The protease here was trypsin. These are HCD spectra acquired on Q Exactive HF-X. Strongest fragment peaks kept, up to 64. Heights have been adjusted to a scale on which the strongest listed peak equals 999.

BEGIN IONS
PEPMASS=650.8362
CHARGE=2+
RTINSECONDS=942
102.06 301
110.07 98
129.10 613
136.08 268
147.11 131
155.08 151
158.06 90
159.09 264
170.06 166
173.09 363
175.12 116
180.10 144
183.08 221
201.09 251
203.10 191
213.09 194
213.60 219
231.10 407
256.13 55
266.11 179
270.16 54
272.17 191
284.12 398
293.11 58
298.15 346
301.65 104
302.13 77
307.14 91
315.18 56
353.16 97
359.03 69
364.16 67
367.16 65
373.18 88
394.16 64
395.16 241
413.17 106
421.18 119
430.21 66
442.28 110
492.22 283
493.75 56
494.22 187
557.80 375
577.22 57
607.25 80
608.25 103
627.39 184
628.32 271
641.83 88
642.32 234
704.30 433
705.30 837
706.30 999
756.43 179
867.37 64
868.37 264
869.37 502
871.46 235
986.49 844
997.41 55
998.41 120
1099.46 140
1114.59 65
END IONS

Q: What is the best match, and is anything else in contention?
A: WKDDEGKGIPR
Probability: 99%
Other candidates: none found

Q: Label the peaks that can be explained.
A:
ion	m/z
y1	175.12
y2	272.17
y4	442.28
y6	627.39
y7	756.43
y8	871.46
y9	986.49
y9++	493.75
y10	1114.59
y10++	557.80
b2	315.18
b3	430.21
b2-NH3	298.15
precursor-H2O++	641.83
precursor-NH3++	642.32
Imm-E	102.06
Imm-W	159.09
Likely also present: EATEYPDAGGC[Carbamidomethyl]K [z=2] - y1 147.11, b2 201.09, b3 302.13, y2 307.14, y3 364.16, y4 421.18, y5 492.22, y6 607.25, y7 704.30, y8 867.37